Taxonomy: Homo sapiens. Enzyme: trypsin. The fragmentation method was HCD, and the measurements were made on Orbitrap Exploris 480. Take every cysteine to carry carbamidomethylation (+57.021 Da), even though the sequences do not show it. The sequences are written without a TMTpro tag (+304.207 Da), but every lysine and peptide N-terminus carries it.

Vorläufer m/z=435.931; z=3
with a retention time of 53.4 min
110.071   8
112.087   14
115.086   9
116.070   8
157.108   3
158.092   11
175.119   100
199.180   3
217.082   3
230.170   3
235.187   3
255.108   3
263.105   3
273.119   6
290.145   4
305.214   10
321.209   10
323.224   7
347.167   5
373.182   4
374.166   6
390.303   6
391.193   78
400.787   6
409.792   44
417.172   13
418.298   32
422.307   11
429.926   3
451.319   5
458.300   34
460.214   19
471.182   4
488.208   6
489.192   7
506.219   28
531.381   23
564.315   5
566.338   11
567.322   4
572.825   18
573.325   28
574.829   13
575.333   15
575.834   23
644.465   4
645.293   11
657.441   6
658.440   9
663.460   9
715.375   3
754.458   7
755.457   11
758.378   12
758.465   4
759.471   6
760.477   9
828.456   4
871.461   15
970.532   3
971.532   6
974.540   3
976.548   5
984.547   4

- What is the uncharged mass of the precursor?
  Neutral mass = 3 × (m/z − 1.00728) = 1304.771 Da.

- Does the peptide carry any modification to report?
  No reportable modification.

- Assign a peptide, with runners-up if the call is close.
  LLLRDTDR - 0.99

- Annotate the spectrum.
    112.087 Imm-R-NH3
  157.108 y(1)-H2O
  158.092 y(1)-NH3
  175.119 y(1)
  217.082 internal DT
  273.119 y(2)-NH3
  290.145 y(2)
  305.214 intact tag
  373.182 y(3)-H2O
  374.166 y(3)-NH3
  390.303 a(1)
  391.193 y(3)
  400.787 b(4)(2+)
  418.298 b(1)
  429.926 prec-H2O(3+)
  458.300 b(5)(2+)
  488.208 y(4)-H2O
  489.192 y(4)-NH3
  506.219 y(4)
  531.381 b(2)
  566.338 b(7)(2+)
  644.465 b(3)
  645.293 y(5)-NH3
  758.378 y(6)-NH3
  871.461 y(7)-NH3

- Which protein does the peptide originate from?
  Inter-alpha-trypsin inhibitor heavy chain H4 (ITIH4, Q14624), residues 859 to 866.